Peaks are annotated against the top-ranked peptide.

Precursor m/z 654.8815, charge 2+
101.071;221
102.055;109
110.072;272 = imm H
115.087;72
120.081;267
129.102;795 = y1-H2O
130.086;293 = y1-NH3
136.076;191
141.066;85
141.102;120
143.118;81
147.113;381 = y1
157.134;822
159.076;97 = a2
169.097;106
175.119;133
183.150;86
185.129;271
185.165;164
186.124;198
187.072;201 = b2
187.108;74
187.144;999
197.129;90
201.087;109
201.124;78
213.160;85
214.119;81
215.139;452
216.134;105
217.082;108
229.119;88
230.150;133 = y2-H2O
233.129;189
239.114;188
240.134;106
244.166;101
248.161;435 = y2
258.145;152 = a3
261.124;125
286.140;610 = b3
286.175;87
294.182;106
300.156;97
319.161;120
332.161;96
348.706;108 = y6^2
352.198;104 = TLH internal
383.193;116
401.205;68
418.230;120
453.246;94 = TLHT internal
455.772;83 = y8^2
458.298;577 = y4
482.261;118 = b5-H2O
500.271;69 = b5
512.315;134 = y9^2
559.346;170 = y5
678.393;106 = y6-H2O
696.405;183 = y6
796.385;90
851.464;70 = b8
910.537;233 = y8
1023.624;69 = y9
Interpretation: ADVITLHTPITK
Assignment confidence: near certain
Lower-ranked matches: n/a
Elemental formula: C59H101N15O18
Calculated mass: 1307.7449 Da
Explained intensity: 45%
Bond coverage: 9 of 11
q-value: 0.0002
Species: Vibrio anguillarum
Order not fixed by the main ion series: A1-D2, P9-I10

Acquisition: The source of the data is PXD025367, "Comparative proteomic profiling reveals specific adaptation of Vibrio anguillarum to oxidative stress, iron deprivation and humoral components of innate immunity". Derived from Vibrio anguillarum. The digest was prepared with trypsin. Tandem mass spectra were obtained on Q Exactive by means of HCD fragmentation.